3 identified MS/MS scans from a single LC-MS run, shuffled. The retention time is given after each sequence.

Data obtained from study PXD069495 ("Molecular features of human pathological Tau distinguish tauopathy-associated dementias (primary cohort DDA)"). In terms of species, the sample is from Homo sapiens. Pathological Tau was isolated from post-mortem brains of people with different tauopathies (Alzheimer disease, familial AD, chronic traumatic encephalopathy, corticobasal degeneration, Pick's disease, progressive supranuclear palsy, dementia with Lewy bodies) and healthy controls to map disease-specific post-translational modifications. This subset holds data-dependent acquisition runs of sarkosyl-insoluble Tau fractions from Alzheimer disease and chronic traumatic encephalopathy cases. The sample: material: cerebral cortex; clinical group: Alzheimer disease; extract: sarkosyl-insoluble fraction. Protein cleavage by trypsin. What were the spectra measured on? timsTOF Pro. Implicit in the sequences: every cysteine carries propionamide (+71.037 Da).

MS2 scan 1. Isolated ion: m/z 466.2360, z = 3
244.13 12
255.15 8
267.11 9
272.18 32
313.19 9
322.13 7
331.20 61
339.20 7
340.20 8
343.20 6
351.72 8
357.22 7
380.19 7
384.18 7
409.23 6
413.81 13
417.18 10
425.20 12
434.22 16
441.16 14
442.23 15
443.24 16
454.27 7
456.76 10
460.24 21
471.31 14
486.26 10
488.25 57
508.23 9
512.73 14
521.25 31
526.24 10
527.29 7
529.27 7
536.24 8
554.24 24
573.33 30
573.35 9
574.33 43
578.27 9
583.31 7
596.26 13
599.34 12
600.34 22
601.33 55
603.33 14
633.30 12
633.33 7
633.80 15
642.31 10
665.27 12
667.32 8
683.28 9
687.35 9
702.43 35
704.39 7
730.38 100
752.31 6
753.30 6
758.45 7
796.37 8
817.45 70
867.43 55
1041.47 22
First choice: LEICHEISEPR - 0.99
What each peak is:
y(2)	272.18
y(4)	488.25
y(5)	601.33
y(6)	730.38
y(7)	867.43
y(7) 2+	434.22
y(8)	1041.47
y(8) 2+	521.25
y(10) 2+	642.31
b(5)	667.32
b(6)	796.37
y(2)-NH3	255.15
y(8)-NH3 2+	512.73
y(10)-H2O 2+	633.30
y(10)-NH3 2+	633.80
internal EIC	417.18
internal ICH	425.20
internal CHE	441.16
internal EICH	554.24
tR = 38.0 min

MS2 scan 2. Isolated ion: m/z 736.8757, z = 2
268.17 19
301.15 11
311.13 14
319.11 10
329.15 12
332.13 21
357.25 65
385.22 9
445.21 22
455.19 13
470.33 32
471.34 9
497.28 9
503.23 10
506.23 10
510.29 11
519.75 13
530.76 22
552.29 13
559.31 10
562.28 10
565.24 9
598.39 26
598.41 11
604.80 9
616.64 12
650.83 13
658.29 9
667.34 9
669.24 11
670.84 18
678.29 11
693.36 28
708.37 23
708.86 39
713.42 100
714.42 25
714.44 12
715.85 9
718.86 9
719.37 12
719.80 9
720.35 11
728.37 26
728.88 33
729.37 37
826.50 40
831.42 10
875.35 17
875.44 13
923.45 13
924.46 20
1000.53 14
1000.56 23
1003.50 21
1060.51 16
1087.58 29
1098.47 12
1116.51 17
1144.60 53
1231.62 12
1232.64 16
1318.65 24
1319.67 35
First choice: GPSSGSCIDQLPIK - 0.99
What each peak is:
y(3)	357.25
y(4)	470.33
y(5)	598.39
y(6)	713.42
y(7)	826.50
y(8)	1000.56
y(9)	1087.58
y(10)	1144.60
y(11)	1231.62
y(12)	1318.65
y(13) 2+	708.37
b(4)	329.15
b(9)	875.35
b(11)	1116.51
y(12)-H2O 2+	650.83
b(4)-H2O	311.13
b(6)-H2O	455.19
b(11)-H2O	1098.47
p-NH3 2+	728.37
internal GSC	319.11
y(13) 2+ iso1	708.86
p-NH3 2+ iso1	728.88
tR = 50.9 min

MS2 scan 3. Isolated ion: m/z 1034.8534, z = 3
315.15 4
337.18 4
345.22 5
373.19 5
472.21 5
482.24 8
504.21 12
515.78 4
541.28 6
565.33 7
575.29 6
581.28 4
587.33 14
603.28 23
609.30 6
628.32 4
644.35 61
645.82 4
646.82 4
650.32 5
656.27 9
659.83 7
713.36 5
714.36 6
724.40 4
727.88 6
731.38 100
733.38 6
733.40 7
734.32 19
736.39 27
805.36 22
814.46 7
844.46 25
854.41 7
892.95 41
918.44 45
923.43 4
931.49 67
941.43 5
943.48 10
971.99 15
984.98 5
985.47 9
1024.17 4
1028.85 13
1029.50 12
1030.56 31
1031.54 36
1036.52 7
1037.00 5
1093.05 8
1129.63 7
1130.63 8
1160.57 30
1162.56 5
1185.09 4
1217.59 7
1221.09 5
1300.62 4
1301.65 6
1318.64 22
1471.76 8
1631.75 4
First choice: M[+15.9949]GVEAVMALLEGTPDTPACVVSLSGNQAVR - 0.99
What each peak is:
y(3)	345.22
y(5)	587.33
y(6)	644.35
y(7)	731.38
y(8)	844.46
y(9)	931.49
y(10)	1030.56
y(10) 2+	515.78
y(11)	1129.63
y(11) 2+	565.33
y(14)	1471.76
y(14) 2+	736.39
y(17) 2+	892.95
y(18) 2+	943.48
y(19) 2+	971.99
y(20) 2+	1036.52
y(21) 2+	1093.05
b(5)	504.21
b(6)	603.28
b(7)	734.32
b(8)	805.36
b(9)	918.44
b(10)	1031.54
b(11)	1160.57
b(12)	1217.59
b(13)	1318.64
b(16)	1631.75
y(7)-H2O	713.36
y(7)-NH3	714.36
y(14)-NH3 2+	727.88
b(13)-H2O	1300.62
a(6)	575.29
p-H2O 3+	1028.85
internal CVV	373.19
internal PACVV	541.28
internal PDTPAC	656.27
y(11) iso1	1130.63
tR = 98.3 min